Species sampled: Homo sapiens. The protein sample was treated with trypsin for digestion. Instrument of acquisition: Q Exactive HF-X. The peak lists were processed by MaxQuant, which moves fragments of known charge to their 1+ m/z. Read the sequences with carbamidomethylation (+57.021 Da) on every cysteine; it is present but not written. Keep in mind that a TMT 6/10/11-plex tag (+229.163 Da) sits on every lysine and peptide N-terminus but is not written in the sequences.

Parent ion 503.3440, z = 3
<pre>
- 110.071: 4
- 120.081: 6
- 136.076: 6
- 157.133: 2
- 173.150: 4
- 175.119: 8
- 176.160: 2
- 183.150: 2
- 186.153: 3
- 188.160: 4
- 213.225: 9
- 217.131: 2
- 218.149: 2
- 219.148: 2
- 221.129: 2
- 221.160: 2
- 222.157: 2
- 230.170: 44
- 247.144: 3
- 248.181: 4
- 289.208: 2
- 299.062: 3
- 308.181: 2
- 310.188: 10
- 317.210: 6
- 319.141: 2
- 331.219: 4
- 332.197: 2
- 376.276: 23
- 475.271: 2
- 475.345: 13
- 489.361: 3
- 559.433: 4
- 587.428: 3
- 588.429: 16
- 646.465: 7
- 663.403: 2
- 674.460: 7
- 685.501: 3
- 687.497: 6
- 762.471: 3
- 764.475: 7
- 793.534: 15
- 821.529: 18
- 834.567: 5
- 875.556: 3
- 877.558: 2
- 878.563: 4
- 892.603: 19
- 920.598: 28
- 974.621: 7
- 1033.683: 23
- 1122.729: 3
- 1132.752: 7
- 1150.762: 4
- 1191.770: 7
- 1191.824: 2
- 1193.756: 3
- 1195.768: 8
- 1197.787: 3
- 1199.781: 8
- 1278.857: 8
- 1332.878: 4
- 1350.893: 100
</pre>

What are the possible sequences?
SKFVLVK [99%]

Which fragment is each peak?
230.170 is tag ion | 920.598 is b4 | 376.276 is y1 | 1033.683 is b5 | 892.603 is a4 | 821.529 is b3 | 588.429 is y3 | 793.534 is a3 | 475.345 is y2 | 1132.752 is b6 | 674.460 is b2 | 646.465 is a2 | 687.497 is y4 | 120.081 is Imm-F | 834.567 is y5 | 289.208 is a1 | 1191.824 is y6

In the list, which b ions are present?
b2, b3, b4, b5 and b6.